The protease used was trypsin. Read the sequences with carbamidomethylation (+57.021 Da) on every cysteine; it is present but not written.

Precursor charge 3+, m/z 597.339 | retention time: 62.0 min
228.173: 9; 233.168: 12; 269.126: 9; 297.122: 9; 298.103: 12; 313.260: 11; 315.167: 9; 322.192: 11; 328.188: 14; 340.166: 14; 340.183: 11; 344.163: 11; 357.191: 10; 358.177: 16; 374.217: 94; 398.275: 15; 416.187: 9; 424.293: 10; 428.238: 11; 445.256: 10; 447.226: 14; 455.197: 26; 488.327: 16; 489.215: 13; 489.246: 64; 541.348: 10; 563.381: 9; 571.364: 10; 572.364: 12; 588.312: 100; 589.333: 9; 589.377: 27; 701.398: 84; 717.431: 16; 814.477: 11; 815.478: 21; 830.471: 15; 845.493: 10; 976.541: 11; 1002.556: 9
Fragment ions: 228.173 [b2], 313.260 [a3], 328.188 [int LVD], 357.191 [y3-NH3], 358.177 [int TQAG], 374.217 [y3], 488.327 [b4], 489.246 [y4], 571.364 [b5-H2O], 588.312 [y5], 589.377 [b5], 701.398 [y6], 717.431 [b6], 814.477 [y7], 845.493 [b8], 976.541 [b9], 1002.556 [y9]
Matches:
1) KVLFTQAGMLLVDQAR, firm, 99%
Modified residues: none
Elemental formula: C80H136N22O22S
Monoisotopic mass: 1788.9920 Da
Neutral mass: 1788.995 Da
Order not fixed by the main ion series: K1-V2, L3-F4, Q14-R16